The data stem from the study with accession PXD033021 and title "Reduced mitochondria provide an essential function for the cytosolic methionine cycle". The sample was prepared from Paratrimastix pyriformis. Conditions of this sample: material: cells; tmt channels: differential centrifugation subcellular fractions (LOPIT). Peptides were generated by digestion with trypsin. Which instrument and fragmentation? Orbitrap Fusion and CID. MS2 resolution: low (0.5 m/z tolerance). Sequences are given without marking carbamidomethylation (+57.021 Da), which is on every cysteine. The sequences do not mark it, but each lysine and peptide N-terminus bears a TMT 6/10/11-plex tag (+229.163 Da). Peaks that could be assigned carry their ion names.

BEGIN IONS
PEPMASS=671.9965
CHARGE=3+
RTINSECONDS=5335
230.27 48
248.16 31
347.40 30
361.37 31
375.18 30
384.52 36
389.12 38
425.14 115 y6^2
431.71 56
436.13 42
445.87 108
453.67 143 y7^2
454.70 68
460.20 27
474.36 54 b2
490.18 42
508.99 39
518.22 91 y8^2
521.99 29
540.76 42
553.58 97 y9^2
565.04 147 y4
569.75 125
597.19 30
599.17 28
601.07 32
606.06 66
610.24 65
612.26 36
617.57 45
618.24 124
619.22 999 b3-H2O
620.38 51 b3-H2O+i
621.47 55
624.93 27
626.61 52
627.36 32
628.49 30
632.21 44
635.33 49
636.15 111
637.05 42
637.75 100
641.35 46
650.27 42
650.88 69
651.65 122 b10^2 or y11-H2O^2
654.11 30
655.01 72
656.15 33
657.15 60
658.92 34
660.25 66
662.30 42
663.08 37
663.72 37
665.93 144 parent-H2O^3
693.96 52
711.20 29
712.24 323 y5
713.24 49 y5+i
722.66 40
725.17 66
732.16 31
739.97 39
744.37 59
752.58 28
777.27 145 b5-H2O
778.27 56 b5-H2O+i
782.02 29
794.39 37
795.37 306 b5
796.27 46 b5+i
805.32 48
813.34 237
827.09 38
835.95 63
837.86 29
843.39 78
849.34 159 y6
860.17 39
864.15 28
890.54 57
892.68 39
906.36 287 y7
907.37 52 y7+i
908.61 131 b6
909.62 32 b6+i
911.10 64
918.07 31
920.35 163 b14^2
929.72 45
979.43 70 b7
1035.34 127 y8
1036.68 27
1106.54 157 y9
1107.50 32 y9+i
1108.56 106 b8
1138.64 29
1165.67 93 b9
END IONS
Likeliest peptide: MIYGTIAEGHFCTER
Posterior probability: 0.99
Mods: only the fixed ones
Formula: C85[13C]4H137N22[15N]O26S2
Monoisotopic mass: 2012.9651 Da
Bond coverage: 9 of 14
Source protein: Dynein heavy chain 8 (PAPYR_5947, A0ABQ8ULL9)
Location: 2304-2318
Species: Paratrimastix pyriformis
Neutral mass: 2012.968 Da
Order taken from the database: M1-I2, Y3-T5, C12-E14